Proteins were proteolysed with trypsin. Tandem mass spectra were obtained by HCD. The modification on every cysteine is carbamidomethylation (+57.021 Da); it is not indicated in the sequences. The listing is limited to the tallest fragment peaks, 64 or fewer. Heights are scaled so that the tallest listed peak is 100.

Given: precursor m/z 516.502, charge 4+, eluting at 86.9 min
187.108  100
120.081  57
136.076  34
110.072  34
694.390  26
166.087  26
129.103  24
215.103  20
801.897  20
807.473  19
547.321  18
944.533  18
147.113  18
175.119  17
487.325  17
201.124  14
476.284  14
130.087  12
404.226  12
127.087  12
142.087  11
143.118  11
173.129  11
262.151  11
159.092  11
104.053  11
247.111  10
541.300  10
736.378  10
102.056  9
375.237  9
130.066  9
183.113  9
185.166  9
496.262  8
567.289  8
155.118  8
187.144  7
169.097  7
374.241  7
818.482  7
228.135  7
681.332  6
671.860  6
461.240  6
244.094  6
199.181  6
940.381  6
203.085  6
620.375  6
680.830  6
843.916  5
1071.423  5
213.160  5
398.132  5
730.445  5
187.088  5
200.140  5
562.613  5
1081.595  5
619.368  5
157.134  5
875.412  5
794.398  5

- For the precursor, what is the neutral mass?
  Multiplying (m/z − 1.00728) by 4 gives a neutral mass of 2061.979 Da.

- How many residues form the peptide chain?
  17 residues in total.

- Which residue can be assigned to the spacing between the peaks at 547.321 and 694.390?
  Gap 147.069: phenylalanine (F), residue mass 147.068.

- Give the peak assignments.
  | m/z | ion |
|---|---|
| 175.119 | y1 +R |
| 262.151 | y2 +S |
| 375.237 | y3 +L |
| 476.284 | y4 +T |
| 547.321 | y5 +A |
| 694.390 | y6 +F |
| 807.473 | y7 +I |
| 944.533 | y8 +H |
| 1081.595 | y9 +H |
| 541.300 | y9^2 |
| 671.860 | y11^2 +NF |
| 736.378 | y12^2 +E |
| 801.897 | y13^2 +M |
| 875.412 | y14^2 +M[Oxidation] |
| 215.103 | b2 +DV |
| 187.108 | a2 |
| 173.129 | internal LS-28 |
| 183.113 | internal LS-18 |
| 201.124 | internal LS |
| 244.094 | internal EN |
| 247.111 | internal VM[Oxidation] |
| 102.056 | imm(E) |
| 104.053 | imm(M) |
| 110.072 | imm(H) |
| 120.081 | imm(F) |

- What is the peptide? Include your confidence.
  DVVM[Oxidation]MENFHHIFATLSR - 95%; alternatively DVVMM[Oxidation]ENFHHIFATLSR - 5%
The peaks do not settle the modification site.

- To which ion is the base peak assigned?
  The peak at m/z 187.108 comes from a2, that is, the first 2 residues (DV), charge 1+, minus CO.

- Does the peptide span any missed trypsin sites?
  Missed sites: 0.

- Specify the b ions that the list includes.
  b2.

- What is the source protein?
  Exocyst complex component 1 (EXOC1, Q9NV70), residues 726 to 742.